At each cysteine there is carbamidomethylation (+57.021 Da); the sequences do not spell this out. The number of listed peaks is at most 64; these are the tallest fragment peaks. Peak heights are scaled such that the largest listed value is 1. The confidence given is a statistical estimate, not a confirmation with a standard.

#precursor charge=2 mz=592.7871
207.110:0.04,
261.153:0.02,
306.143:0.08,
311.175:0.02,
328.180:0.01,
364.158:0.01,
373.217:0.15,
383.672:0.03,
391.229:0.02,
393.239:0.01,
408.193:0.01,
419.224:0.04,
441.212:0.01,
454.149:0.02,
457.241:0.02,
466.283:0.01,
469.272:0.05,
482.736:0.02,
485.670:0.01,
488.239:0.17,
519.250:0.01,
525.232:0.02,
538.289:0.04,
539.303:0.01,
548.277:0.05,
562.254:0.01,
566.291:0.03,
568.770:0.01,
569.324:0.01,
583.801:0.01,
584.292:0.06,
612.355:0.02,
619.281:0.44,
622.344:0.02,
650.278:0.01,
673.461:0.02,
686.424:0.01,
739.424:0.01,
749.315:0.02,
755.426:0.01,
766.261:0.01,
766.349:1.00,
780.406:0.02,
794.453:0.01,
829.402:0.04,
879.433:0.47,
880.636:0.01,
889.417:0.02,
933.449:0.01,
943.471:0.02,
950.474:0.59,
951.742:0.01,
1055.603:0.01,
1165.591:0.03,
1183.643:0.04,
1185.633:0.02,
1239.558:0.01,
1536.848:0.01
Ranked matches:
1. SFALFMDPTR - near certain
Modified residues: none
Molecular formula: C54H81N13O15S
Calculated mass: 1183.5696 Da
Precursor mass error: -8.4 ppm
Matched intensity: 80%
Cleavages seen: 6 of 9
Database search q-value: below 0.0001
Species: Periconia digitata
Precursor neutral mass: 1183.560 Da
Stretches of unproven order: S1-F2, P8-R10
Peak identities:
207.110 a2
306.143 b3
373.217 y3
383.672 y6++
391.229 a4
419.224 b4
488.239 y4
548.277 b5-H2O
566.291 b5
619.281 y5
749.315 y6-NH3
766.349 y6
879.433 y7
933.449 y8-NH3
950.474 y8

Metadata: This sample is of Periconia digitata origin. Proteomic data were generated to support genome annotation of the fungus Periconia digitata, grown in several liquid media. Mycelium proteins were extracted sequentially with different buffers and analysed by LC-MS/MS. Conditions of this sample: strain: Y3 (CNCM I-4278); material: mycelium. Protein digestion was performed with trypsin. Analysis was carried out on timsTOF Pro.